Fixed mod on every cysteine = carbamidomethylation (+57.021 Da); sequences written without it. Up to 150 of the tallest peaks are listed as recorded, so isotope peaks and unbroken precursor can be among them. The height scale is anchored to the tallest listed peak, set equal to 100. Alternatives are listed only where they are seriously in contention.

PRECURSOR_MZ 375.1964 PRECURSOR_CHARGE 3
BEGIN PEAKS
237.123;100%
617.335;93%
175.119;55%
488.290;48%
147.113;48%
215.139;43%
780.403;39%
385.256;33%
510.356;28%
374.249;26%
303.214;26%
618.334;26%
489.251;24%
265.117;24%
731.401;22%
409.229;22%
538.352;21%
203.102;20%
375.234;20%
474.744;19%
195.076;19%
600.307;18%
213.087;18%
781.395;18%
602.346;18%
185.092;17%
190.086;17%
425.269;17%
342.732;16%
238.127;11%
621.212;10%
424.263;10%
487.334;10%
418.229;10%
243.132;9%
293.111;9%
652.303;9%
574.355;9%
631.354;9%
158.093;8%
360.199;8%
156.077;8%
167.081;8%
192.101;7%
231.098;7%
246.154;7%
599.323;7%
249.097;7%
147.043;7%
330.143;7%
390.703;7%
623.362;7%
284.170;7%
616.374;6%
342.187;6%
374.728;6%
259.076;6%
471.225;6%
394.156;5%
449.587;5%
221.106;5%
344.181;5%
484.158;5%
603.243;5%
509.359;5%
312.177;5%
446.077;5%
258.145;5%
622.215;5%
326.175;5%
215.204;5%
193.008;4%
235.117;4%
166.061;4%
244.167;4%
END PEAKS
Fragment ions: 147.113 (y1 +K) | 303.214 (y2 +R) | 488.290 (y4 +NA) | 617.335 (y5 +E) | 780.403 (y6 +Y) | 390.703 (y6++) | 243.132 (b2 +LE) | 344.181 (b3 +T) | 599.323 (y5-H2O) | 600.307 (y5-NH3) | 326.175 (b3-H2O) | 215.139 (a2) | 342.187 (int. NAR) | 618.334 (y5 isotope)
Leading candidate: LETYENARK - 99%
Monoisotopic mass: 1122.5669 Da
Intensity explained: 32%
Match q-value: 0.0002
Taxon: Homo sapiens

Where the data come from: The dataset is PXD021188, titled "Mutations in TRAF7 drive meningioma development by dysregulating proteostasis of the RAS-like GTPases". The sample was prepared from Homo sapiens. Sample details: material: primary meningeal cells; extract: tryptic digest, total proteome. Protease: trypsin. For these measurements the instrument was Q Exactive HF.